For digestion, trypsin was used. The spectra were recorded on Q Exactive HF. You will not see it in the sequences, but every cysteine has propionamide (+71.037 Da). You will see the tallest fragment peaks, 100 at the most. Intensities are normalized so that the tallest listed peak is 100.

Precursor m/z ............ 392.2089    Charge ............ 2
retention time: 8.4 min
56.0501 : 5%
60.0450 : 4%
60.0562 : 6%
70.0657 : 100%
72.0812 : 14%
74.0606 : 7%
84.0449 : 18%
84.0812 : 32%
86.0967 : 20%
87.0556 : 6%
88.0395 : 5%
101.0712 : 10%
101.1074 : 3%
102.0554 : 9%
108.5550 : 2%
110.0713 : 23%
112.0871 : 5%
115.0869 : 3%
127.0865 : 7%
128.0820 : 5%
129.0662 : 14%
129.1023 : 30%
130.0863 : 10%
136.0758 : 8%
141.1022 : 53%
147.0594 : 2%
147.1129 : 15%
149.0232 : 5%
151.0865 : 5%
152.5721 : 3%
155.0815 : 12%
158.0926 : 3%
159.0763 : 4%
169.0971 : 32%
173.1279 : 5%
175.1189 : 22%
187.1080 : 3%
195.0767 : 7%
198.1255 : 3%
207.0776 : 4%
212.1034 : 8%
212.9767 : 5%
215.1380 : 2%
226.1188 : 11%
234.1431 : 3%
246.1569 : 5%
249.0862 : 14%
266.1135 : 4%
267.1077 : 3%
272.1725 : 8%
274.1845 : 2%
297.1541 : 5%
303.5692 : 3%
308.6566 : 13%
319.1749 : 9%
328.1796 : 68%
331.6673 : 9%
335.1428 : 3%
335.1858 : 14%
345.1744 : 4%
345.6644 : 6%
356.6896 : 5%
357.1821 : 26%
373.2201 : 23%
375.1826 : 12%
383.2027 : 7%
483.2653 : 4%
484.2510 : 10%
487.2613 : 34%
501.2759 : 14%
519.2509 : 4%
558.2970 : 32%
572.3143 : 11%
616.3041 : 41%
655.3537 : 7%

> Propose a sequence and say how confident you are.
AGPASQPR
Probability: 98%
Other contenders: none found

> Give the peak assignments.
70.0657 P immonium; 328.1796 y6(2+); 487.2613 y4; 558.2970 y5; 175.1189 y1; 84.0449 Q-NH3 immonium; 129.0662 b2; 226.1188 b3; 101.0712 a2; 319.1749 y6-H2O(2+); 272.1725 y2; 655.3537 y6; 383.2027 prec-H2O(2+); 356.6896 y7(2+); 297.1541 b4; 112.0871 R-NH3 immonium; 60.0450 S immonium; 158.0926 y1-NH3; 198.1255 a3

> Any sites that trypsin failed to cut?
Zero.

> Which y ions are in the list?
y1, y2, y4, y5, y6 and y7.